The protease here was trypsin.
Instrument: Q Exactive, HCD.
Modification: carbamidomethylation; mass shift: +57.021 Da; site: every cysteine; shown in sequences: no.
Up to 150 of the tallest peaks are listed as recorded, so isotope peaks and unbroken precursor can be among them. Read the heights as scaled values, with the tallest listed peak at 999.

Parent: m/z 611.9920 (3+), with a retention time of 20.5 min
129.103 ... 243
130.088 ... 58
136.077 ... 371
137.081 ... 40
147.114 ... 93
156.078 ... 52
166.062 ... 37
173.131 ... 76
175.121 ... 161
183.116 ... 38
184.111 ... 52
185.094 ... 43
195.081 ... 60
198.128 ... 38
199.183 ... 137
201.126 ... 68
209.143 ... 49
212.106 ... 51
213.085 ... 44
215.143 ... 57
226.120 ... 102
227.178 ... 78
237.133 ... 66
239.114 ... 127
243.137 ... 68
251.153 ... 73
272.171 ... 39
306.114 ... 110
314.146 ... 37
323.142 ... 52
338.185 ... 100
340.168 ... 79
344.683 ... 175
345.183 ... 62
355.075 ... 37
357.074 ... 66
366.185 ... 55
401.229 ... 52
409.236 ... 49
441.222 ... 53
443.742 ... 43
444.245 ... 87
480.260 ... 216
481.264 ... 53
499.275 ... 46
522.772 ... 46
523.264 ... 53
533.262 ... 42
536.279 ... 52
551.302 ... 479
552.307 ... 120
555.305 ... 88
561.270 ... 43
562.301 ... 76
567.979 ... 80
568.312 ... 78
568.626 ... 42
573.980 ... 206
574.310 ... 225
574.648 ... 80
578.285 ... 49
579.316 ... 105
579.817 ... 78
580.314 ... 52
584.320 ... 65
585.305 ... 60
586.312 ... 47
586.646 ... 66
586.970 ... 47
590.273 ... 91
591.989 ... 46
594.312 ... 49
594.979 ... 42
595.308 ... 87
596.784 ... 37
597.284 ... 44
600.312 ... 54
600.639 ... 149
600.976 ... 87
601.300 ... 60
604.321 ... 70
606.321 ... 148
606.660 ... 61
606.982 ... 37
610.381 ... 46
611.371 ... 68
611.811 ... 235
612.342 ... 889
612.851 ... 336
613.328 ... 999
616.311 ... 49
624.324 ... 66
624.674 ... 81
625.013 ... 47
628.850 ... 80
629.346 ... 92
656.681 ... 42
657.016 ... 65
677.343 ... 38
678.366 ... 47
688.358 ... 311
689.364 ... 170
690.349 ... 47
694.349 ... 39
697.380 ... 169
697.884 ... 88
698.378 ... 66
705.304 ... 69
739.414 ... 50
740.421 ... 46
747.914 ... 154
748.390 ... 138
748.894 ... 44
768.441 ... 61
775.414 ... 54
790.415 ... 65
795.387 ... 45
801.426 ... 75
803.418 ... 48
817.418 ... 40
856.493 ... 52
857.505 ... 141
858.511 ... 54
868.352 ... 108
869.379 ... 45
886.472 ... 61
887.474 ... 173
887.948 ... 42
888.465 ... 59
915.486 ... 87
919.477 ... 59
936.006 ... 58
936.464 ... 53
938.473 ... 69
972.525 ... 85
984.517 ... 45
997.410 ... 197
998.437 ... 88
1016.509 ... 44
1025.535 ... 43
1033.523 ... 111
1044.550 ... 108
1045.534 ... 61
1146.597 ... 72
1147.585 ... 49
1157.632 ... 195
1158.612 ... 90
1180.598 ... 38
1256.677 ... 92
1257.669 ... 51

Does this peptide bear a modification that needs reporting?
Modifications to report: none.

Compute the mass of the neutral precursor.
Mass (neutral) 1832.954 Da, computed as (m/z − 1.00728) × 3.

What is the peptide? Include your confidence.
- NPQTHVIENLHAAAYR (99%)

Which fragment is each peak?
136.077	imm. Y
137.081	imm. Y+i
175.121	y_1
184.111	a_2
195.081	b_2-NH3
212.106	b_2
323.142	b_3-NH3
338.185	y_2
340.168	b_3
344.683	y_6(2+)
345.183	y_6(2+)+i
401.229	y_7(2+)
441.222	b_4
480.260	y_4
481.264	y_4+i
522.772	y_9(2+)
551.302	y_5
552.307	y_5+i
573.980	y_15(3+)
574.310	y_15(3+)+i
574.648	y_15(3+)+2i
578.285	b_5
579.316	y_10(2+)
579.817	y_10(2+)+i
580.314	y_10(2+)+2i
606.321	prec-NH3(3+)
606.660	prec-NH3(3+)+i
628.850	y_11(2+)
629.346	y_11(2+)+i
677.343	b_6
688.358	y_6
689.364	y_6+i
697.380	y_12(2+)
697.884	y_12(2+)+i
747.914	y_13(2+)
790.415	b_7
801.426	y_7
803.418	y_14-NH3(2+)
915.486	y_8
919.477	b_8
1016.509	b_9-NH3
1033.523	b_9
1044.550	y_9
1146.597	b_10
1157.632	y_10
1256.677	y_11
1257.669	y_11+i